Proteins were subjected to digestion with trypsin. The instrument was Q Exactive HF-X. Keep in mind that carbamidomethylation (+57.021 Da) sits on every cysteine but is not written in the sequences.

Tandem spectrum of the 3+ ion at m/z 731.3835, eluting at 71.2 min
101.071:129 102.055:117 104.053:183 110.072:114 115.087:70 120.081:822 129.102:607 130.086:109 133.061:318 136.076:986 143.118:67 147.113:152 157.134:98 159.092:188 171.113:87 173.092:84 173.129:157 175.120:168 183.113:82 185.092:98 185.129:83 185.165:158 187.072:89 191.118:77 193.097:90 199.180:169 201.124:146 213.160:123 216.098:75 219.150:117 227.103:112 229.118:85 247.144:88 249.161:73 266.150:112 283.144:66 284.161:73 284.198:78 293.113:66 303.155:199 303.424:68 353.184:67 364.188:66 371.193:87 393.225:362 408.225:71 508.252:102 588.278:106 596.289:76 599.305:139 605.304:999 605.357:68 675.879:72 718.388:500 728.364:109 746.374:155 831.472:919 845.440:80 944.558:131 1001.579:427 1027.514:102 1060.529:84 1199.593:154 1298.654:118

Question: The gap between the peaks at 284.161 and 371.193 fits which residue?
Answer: A gap of 87.032 fits serine (S), residue mass 87.032.

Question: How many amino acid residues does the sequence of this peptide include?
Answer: Residue count: 20.

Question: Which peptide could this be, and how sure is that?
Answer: PSVSVEFVTNMGIIIPDFAR
ID confidence: 99%

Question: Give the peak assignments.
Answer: immonium E 102.055, immonium M 104.053, immonium F 120.081, GI-CO internal 143.118, GI internal 171.113, VT-CO internal 173.129, y(1) 175.120, VT-H2O internal 183.113, b(2) 185.092, VT internal 201.124, TN internal 216.098, FV-CO internal 219.150, VE internal 229.118, FV internal 247.144, b(3)-H2O 266.150, b(3) 284.161, GII internal 284.198, y(5)(2+) 303.155, b(4)-H2O 353.184, b(4) 371.193, y(3) 393.225, y(4) 508.252, y(5)-NH3 588.278, b(6) 599.305, y(5) 605.304, y(6) 718.388, b(7)-H2O 728.364, b(7) 746.374, y(7) 831.472, b(8) 845.440, y(8) 944.558, y(9) 1001.579, b(10) 1060.529

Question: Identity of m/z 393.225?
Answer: Peak at m/z 393.225, assigned y(3): the last 3 residues (FAR), charge 1+.